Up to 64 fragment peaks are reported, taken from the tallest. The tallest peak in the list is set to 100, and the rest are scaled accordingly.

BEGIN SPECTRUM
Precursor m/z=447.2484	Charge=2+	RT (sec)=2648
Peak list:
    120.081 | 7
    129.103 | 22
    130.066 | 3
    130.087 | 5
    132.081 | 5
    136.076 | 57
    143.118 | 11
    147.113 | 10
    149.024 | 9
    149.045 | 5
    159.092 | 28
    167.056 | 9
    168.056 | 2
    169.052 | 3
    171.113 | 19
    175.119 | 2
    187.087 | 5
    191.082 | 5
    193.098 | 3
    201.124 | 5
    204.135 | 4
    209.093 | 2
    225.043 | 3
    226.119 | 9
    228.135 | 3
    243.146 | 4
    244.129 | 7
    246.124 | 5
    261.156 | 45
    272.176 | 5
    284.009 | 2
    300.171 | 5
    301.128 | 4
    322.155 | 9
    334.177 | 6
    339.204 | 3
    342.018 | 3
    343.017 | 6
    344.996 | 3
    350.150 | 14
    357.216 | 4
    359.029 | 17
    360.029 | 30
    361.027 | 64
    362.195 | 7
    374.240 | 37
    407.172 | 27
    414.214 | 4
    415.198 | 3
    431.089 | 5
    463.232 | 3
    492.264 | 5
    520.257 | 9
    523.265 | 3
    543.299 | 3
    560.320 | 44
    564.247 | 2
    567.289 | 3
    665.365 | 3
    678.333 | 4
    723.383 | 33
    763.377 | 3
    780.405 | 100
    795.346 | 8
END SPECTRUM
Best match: LGYWLNK (0.99)
Mods: none | Mass error: +1.7 ppm | Cleavages seen: 6 of 6 | Neutral mass: 892.482 Da | Residues whose order the peaks leave open: none
Peak identities: 129.10 [y1-H2O], 130.09 [y1-NH3], 136.08 [imm. Y], 143.12 [a2], 147.11 [y1], 159.09 [imm. W], 171.11 [b2], 228.14 [int LN], 243.15 [y2-H2O], 244.13 [y2-NH3], 261.16 [y2], 272.18 [int WL-CO], 300.17 [int WL], 322.16 [int YW-CO], 334.18 [b3], 350.15 [int YW], 357.22 [y3-NH3], 362.20 [y5++], 374.24 [y3], 407.17 [int GYW], 414.21 [int WLN], 463.23 [int YWL], 492.26 [a4], 520.26 [b4], 543.30 [y4-NH3], 560.32 [y4], 723.38 [y5], 763.38 [y6-NH3], 780.41 [y6]

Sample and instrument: Species of origin: Homo sapiens. Fragmented using HCD.